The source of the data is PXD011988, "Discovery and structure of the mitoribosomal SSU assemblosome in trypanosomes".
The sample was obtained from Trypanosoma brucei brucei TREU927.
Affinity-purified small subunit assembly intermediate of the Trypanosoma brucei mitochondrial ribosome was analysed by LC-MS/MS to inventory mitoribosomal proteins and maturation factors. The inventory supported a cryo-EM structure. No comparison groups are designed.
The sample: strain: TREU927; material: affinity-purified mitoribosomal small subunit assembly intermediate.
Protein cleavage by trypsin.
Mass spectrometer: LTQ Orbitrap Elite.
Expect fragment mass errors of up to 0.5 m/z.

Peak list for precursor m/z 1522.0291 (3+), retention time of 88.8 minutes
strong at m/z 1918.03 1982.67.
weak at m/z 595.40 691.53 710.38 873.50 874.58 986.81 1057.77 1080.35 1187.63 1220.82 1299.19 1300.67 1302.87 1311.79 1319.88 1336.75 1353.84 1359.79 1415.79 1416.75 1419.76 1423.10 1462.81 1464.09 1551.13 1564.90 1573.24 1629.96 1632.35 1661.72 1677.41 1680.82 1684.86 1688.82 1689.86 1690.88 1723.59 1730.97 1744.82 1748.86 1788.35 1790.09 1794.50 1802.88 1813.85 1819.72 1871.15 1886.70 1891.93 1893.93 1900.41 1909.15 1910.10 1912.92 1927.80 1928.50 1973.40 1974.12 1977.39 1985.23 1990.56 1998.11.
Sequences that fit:
* VSDTVVEPYNTTLSVHQLVEN[Deamidated]SDESMC[Carbamidomethyl]IDNEALYDIC[Carbamidomethyl]FR [favoured, 65%]
* VSDTVVEPYNTTLSVHQ[Deamidated]LVENSDESMC[Carbamidomethyl]IDNEALYDIC[Carbamidomethyl]FR [outside chance, 10%]
Ion assignments (top candidate): 595.40 = y(4); 710.38 = y(5); 873.50 = y(6); 1300.67 = y(10); 1415.79 = y(11); 1688.82 = y(13); 1573.24 = y(26)++; 1629.96 = y(27)++; 1730.97 = y(29)++; 1918.03 = y(32)++; 1982.67 = y(33)++; 1419.76 = b(13); 1871.15 = b(17); 1790.09 = b(32)++; 1927.80 = b(34)++; 1802.88 = y(14)-NH3; 1909.15 = y(32)-H2O++; 1973.40 = y(33)-H2O++; 1187.63 = b(11)-H2O; 874.58 = y(6) isotope